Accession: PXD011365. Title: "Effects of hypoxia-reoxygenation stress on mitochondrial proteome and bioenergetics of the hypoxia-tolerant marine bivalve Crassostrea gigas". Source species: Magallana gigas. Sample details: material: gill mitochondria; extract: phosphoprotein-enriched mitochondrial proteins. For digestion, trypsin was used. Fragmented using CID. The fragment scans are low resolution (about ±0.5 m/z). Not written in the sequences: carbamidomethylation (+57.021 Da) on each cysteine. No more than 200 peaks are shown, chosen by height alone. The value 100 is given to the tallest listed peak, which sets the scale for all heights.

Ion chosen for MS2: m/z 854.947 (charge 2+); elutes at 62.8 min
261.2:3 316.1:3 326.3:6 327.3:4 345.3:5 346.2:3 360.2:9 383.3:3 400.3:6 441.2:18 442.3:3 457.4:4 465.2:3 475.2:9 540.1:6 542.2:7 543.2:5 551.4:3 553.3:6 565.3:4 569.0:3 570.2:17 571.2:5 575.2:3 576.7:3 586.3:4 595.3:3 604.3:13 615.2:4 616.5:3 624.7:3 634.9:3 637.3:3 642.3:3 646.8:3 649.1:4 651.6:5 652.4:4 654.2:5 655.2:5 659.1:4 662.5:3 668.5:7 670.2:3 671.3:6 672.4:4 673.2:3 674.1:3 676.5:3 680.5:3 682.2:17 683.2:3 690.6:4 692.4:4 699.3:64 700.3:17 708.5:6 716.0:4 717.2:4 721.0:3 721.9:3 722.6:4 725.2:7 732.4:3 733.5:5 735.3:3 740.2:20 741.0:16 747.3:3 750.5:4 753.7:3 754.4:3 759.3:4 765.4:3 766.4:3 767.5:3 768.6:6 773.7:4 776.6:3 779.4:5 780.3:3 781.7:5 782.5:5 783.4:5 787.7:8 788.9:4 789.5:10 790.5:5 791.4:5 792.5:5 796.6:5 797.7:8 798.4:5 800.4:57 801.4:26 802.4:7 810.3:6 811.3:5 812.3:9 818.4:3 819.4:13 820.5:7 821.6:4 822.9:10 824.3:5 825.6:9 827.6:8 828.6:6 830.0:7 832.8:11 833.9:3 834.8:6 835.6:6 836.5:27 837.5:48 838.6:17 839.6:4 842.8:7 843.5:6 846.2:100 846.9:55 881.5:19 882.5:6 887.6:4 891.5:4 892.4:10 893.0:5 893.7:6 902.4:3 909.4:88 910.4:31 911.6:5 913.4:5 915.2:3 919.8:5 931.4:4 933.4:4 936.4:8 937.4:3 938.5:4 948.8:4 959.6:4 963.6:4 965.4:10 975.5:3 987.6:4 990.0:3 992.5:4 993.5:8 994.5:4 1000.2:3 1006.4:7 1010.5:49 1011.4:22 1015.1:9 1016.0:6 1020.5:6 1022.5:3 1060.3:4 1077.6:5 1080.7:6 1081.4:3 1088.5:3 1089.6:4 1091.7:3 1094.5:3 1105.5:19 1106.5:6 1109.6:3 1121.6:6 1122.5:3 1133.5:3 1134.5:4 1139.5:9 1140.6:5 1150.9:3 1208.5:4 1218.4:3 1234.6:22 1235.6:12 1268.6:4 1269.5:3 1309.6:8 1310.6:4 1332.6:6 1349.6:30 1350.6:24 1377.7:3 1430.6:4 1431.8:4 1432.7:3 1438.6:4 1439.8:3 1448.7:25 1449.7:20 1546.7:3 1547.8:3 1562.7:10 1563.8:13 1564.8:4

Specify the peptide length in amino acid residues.
The peptide is 15 residues long.

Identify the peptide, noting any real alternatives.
{"NREGIEPLPVEDVNK": "confident, 99%"}

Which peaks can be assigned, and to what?
360.2	y(3)
475.2	y(4)
570.2	b(5)
571.2	b(5) 13C
604.3	y(5)
671.3	a(6)
682.2	b(6)-NH3
683.2	b(6)-NH3 13C
699.3	b(6)
700.3	b(6) 13C
800.4	y(7)
801.4	y(7) 13C
846.2	prec-H2O^2+
892.4	b(8)-NH3
909.4	b(8)
910.4	b(8) 13C
913.4	y(8)
992.5	y(9)-H2O
993.5	y(9)-NH3
994.5	y(9)-NH3 13C
1006.4	b(9)
1010.5	y(9)
1011.4	y(9) 13C
1088.5	b(10)-NH3
1105.5	b(10)
1106.5	b(10) 13C
1121.6	y(10)-H2O
1139.5	y(10)
1140.6	y(10) 13C
1234.6	b(11)
1309.6	y(12)
1310.6	y(12) 13C
1349.6	b(12)
1350.6	b(12) 13C
1430.6	b(13)-H2O
1448.7	b(13)
1449.7	b(13) 13C
1562.7	b(14)

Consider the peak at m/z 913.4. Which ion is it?
mz=913.4; ion=y(8); description=the last 8 residues (LPVEDVNK), charge 1+

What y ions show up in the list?
y3, y4, y5, y7, y8, y9, y10 and y12.